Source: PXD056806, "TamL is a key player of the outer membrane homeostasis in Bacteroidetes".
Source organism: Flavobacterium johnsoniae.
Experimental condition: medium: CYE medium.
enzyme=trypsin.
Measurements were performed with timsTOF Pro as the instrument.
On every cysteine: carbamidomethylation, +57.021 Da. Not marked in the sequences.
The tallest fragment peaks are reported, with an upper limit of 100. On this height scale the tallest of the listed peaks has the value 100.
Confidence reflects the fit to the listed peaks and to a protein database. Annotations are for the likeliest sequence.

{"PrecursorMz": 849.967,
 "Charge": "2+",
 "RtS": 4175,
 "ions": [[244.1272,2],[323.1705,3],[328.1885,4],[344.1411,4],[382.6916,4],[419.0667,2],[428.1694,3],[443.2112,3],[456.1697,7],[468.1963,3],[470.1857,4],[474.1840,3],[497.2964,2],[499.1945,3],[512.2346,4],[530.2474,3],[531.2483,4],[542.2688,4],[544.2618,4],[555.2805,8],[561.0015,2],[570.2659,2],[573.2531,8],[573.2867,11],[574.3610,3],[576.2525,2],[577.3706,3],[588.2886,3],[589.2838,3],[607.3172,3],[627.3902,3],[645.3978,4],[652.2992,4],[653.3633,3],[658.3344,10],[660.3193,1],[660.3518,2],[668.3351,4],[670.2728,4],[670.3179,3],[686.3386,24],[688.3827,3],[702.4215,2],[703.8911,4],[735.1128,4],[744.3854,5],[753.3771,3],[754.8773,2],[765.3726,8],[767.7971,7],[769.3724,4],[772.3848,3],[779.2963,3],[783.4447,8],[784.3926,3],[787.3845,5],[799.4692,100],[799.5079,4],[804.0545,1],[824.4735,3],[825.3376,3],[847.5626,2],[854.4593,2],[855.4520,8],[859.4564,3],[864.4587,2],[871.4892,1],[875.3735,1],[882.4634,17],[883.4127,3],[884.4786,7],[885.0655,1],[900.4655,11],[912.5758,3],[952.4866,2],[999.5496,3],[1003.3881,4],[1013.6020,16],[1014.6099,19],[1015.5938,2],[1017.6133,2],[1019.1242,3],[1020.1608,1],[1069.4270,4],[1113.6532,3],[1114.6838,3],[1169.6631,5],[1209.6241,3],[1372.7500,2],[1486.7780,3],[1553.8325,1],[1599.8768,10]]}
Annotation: y8 = 799.47; b7 = 686.34; y10 isotope = 1014.61; b9-18 = 882.46; y10 = 1013.60; b9 = 900.47; y16 = 1599.88; b8 = 787.38; y6 = 645.40; b8-18 = 769.37; b5-18 = 512.23; b3 = 328.19; b7-18 = 668.34; b5 = 530.25; y5 = 574.36; y15 = 1486.78; b4 = 443.21; y6-18 = 627.39; y7 = 702.42
ID: VLDDSGVTIPGANVTLK [confident, 99%]
PTMs: none; Monoisotopic mass: 1697.9200 Da; Matched intensity: 48%; Protein match: Outer membrane receptor proteins, mostly Fe transport (SAMN05444388_101690, A0A1M5H4G5); Residues: 36-52; Taxon: Flavobacterium johnsoniae